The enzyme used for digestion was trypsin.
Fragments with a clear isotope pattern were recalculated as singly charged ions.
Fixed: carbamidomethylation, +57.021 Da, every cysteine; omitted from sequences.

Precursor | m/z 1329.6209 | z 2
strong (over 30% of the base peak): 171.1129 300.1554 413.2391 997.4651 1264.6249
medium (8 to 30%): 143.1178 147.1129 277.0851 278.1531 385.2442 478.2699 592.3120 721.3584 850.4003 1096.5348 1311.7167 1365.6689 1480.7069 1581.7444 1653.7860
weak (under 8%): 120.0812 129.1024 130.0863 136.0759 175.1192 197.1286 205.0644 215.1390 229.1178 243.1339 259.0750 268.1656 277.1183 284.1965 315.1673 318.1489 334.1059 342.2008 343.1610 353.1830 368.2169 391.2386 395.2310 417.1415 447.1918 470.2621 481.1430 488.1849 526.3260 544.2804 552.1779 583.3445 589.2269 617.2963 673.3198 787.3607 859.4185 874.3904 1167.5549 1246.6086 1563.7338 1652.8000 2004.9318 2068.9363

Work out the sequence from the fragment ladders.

A neutral mass of 2657.227 Da follows from the precursor at m/z 1329.6209 with charge 2+.

Reading from the C-terminal end, the y series starts at water plus a proton (19.018):
y1 147.1129: +128.0951 = K
y2 278.1531: +131.0402 = M
y3 391.2386: +113.0855 = L/I
y4 478.2699: +87.0313 = S
y5 592.3120: +114.0421 = N
y6 721.3584: +129.0464 = E
y7 850.4003: +129.0419 = E
y8 997.4651: +147.0648 = F
y9 1096.5348: +99.0697 = V
y11 1264.6249: +168.0901 = maybe A + P; order not shown
y12 1365.6689: +101.0440 = T
y13 1480.7069: +115.0380 = D
y14 1581.7444: +101.0375 = T
What remains between the final y ion and the whole peptide (MH+)? 1076.49 = an unassigned stretch

b series, N-terminal end first, starting from the mass of a proton (1.007):
b2 171.1129: +170.1056 = maybe A + V, or G + L/I; order not shown
b3 300.1554: +129.0425 = E
b4 413.2391: +113.0837 = L/I
b5 526.3260: +113.0869 = L/I
b6 583.3445: +57.0185 = G
b8 859.4185: +276.0740 = maybe E + M(+15.99); order not shown

Given the precursor mass, the b ion at 859.4185 and the y ion at 1581.7444 break bonds that are 218.08 apart: maybe A + M(+15.99), or M + S; order not shown

These steps get as far as <gap 170.1056>ELLG<gap 276.0740><gap 218.08>TDT<gap 168.0901>VFEENSLMK, leaving the gaps open. Mass does not tell L from I, so L stands for either.

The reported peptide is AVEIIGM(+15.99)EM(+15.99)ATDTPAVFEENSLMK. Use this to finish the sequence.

AV accounts for the 170.1056 gap (calc. 170.106).
M(+15.99)E accounts for the 276.0740 gap (calc. 276.078).
M(+15.99)A accounts for the 218.08 gap (calc. 218.073).
PA accounts for the 168.0901 gap (calc. 168.090).
Total: 2657.227 Da calculated, 2657.227 Da from the precursor.

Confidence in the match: very strong
Assignments:
147.1129: y(1)
278.1531: y(2)
391.2386: y(3)
478.2699: y(4)
592.3120: y(5)
721.3584: y(6)
850.4003: y(7)
997.4651: y(8)
1096.5348: y(9)
1264.6249: y(11)
1365.6689: y(12)
1480.7069: y(13)
1581.7444: y(14)
171.1129: b(2)
300.1554: b(3)
413.2391: b(4)
526.3260: b(5)
583.3445: b(6)
859.4185: b(8)
129.1024: y(1)-H2O
130.0863: y(1)-NH3
1246.6086: y(11)-H2O
1563.7338: y(14)-H2O
395.2310: b(4)-H2O
143.1178: a(2)
385.2442: a(4)
205.0644: int. GM(+15.99)
215.1390: int. EI-CO
229.1178: int. VE
243.1339: int. EI
259.0750: int. M(+15.99)E-H2O
268.1656: int. PAV
277.0851: int. M(+15.99)E
277.1183: int. FE
284.1965: int. IIG
315.1673: int. NSL
318.1489: int. IGM(+15.99)
334.1059: int. GM(+15.99)E
342.2008: int. VEI
447.1918: int. IGM(+15.99)E
481.1430: int. GM(+15.99)EM(+15.99)
544.2804: int. PAVFE
673.3198: int. PAVFEE
120.0812: immonium F